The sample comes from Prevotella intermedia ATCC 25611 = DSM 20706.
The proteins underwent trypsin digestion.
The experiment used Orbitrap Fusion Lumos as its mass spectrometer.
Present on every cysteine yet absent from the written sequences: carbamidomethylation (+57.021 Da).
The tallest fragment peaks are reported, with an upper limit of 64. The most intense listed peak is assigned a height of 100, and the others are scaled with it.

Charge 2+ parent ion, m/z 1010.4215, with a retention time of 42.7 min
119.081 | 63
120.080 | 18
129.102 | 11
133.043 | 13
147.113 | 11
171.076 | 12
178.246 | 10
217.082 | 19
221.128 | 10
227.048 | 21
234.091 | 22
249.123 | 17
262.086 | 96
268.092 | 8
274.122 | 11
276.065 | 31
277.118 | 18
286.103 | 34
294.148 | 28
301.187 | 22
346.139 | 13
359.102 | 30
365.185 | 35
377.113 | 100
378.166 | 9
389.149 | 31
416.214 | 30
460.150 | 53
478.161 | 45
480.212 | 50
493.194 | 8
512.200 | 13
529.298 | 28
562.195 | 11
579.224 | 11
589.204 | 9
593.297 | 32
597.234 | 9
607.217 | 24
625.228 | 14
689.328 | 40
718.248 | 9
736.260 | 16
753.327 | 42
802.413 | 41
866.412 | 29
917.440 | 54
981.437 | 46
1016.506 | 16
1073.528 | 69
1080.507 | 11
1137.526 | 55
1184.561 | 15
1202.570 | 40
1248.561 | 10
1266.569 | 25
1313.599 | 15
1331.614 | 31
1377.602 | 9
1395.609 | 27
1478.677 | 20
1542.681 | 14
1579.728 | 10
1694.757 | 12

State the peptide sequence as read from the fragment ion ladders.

The precursor's neutral mass is 2018.828 Da, given m/z 1010.4215 and charge 2+.

y ions, from the C-terminus, starting at water plus a proton (19.018):
y1 147.113: +128.095 = K
y2 294.148: +147.035 = M(+15.99)
y3 365.185: +71.037 = A
y4 480.212: +115.027 = D
y5 593.297: +113.085 = L/I
y6 753.327: +160.030 = C(+57.02)
y7 866.412: +113.085 = L/I
y8 981.437: +115.025 = D
y9 1080.507: +99.070 = V
y10 1137.526: +57.019 = G
y11 1266.569: +129.043 = E
y12 1395.609: +129.040 = E
y13 1542.681: +147.072 = F
Taking the last y ion from MH+ leaves 477.15 = residues left unassigned

b-ion ladder, read starting at the N-terminus, from a single proton (1.007):
b2 262.086: +261.079 = a gap consistent with C(+57.02) + T, or M(+15.99) + N
b3 377.113: +115.027 = D
b4 478.161: +101.048 = T
b5 625.228: +147.067 = F

Result: {261.079}DTFEEGVDLCLDAM(+15.99)K, incomplete where a mass is shown. L stands for leucine or isoleucine, which have the same mass.

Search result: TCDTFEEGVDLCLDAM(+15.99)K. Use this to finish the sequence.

- TC(+57.02): calculated 261.078, observed 261.079
Calculated mass 2018.827 Da; observed 2018.828 Da.

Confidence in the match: 99%
Explained peaks:
377.113: b3
262.086: b2
1073.528: y10-CH4SO
1137.526: y10
917.440: y8-CH4SO
460.150: b4-H2O
480.212: y4
981.437: y8
478.161: b4
753.327: y6
802.413: y7-CH4SO
689.328: y6-CH4SO
1202.570: y11-CH4SO
365.185: y3
593.297: y5
389.149: internal DLC
276.065: internal CD
1331.614: y12-CH4SO
359.102: b3-H2O
416.214: y4-CH4SO
866.412: y7
294.148: y2
529.298: y5-CH4SO
1395.609: y12
1266.569: y11
607.217: b5-H2O
234.091: a2
301.187: y3-CH4SO
1478.677: y13-CH4SO
217.082: internal DT
277.118: y2-NH3
120.080: imm(F)
249.123: internal TF
1016.506: y9-CH4SO
736.260: b6-H2O
1542.681: y13
625.228: b5
133.043: imm(C(cam))
1694.757: y15-CH4SO
1080.507: y9
274.122: internal LC
129.102: y1-H2O
147.113: y1
221.128: internal TF-CO
1248.561: y11-H2O
1579.728: y14-CH4SO
1377.602: y12-H2O
378.166: internal TFE
597.234: a5
493.194: internal DTFE